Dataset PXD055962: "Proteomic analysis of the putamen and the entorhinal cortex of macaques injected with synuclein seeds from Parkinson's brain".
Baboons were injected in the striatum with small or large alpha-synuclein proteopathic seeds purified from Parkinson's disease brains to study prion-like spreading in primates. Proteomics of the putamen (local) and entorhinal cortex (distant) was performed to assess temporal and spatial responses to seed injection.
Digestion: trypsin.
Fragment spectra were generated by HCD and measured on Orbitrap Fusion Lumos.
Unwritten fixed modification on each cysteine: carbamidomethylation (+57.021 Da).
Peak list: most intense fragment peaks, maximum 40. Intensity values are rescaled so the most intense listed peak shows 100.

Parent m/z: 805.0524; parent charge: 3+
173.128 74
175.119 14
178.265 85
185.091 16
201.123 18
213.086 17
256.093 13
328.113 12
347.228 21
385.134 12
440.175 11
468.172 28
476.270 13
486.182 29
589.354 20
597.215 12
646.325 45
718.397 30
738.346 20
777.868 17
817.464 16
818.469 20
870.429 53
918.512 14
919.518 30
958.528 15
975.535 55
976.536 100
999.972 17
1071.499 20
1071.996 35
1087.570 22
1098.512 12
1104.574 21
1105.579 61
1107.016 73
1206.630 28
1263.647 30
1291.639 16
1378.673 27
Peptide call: TVAGSEEPVHDPYRPTIEMER
Match probability: 0.85
Other candidates: TVAGSEEPHVDPYRPTIEMER (0.05)
The peaks leave doubt about the order of one residue pair.
Modifications: none
Formula: C103H161N29O36S
Intensity explained: 28%
Bond coverage: 4 of 20
Observed mass: 2412.135 Da
Order not shown by the fragments: T1-V2, G4-D11, P12-E20
Fragment assignments under the best match:
mz,ion
173.128,a2
175.119,y1
201.123,b2
646.325,y10²⁺
738.346,y19³⁺
1071.499,y18²⁺
1071.996,y18²⁺ isotope
1098.512,y19-NH3²⁺
1107.016,y19²⁺
1291.639,y10
Probable co-eluting peptide: ETDGTEGTVEIETVK (2+, m/z 804.38): y3 347.228, y4 476.270, y5 589.354, y6 718.397, y7 817.464, y8 918.512, y9 975.535, y10 1104.574